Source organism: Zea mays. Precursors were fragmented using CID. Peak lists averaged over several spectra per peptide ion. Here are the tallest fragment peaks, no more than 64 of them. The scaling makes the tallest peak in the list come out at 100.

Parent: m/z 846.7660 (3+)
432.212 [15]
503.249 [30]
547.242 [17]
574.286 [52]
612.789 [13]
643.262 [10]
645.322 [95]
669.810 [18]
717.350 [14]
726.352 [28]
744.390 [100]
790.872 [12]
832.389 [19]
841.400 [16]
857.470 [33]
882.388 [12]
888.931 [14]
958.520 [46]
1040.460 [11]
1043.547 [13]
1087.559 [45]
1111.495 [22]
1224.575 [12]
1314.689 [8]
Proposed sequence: QPSYTTGFGTALNIETLVAAAEQR (0.99)
Mods: none; Elemental formula: C111H176N30O38; Calculated mass: 2537.2762 Da; Intensity explained: 73%; Cleavages seen: 12 of 23; Order not shown by the fragments: Q1-F8, G9-T10, N13-I14, E22-R24
Fragment assignments:
432.212 [15] <y3>
503.249 [30] <y4>
547.242 [17] <?>
574.286 [52] <y5>
612.789 [13] <?>
643.262 [10] <?>
645.322 [95] <y6>
669.810 [18] <?>
717.350 [14] <?>
726.352 [28] <?>
744.390 [100] <y7>
790.872 [12] <?>
832.389 [19] <?>
841.400 [16] <?>
857.470 [33] <y8>
882.388 [12] <b8>
888.931 [14] <?>
958.520 [46] <y9>
1040.460 [11] <b10>
1043.547 [13] <?>
1087.559 [45] <y10>
1111.495 [22] <b11>
1224.575 [12] <b12>
1314.689 [8] <y12>